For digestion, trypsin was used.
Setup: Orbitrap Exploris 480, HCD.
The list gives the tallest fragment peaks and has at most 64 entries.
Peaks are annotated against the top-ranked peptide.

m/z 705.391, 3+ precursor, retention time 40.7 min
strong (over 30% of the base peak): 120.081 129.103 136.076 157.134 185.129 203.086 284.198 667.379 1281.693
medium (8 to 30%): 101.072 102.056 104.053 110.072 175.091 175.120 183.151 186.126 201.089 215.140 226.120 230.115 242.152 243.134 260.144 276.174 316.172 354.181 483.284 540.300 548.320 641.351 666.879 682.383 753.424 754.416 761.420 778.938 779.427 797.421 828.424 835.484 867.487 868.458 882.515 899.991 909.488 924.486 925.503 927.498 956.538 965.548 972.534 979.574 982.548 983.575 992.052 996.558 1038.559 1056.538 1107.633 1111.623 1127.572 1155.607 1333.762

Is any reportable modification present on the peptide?
No.

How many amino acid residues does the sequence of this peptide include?
17 residues long.

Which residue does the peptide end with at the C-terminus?
R (arginine).

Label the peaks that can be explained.
175.120 y1 +R | 761.420 y6 | 924.486 y7 +Y | 1281.693 y10 +PFI | 641.351 y10++ | 778.938 y12++ +FK | 835.484 y13++ +L | 899.991 y14++ +E | 956.538 y15++ +L | 992.052 y16++ +A | 203.086 b2 +MA | 316.172 b3 +L | 175.091 a2 | 102.056 immonium E | 104.053 immonium M | 120.081 immonium F | 136.076 immonium Y

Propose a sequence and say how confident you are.
MALELFKPFIYSELEKR
Certainty: 0.99